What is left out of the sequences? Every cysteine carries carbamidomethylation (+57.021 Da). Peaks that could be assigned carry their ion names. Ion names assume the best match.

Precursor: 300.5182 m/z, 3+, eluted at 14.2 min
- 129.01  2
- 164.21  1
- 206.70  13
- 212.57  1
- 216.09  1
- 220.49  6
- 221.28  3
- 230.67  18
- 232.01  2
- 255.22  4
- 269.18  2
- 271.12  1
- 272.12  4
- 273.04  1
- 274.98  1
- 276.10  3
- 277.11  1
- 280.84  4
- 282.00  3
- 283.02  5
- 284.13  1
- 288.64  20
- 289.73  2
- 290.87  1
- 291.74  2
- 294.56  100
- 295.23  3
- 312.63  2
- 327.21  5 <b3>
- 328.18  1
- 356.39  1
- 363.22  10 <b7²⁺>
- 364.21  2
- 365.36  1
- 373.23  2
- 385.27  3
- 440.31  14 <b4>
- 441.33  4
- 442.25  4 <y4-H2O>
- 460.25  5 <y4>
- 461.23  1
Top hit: AVRIVADR
Confidence in the match: 0.90
Modified residues: none
Precursor error: -2.3 ppm
Matched intensity: 14%

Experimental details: The digesting enzyme was trypsin. Spectra from LTQ Orbitrap Elite, fragmentation method CID.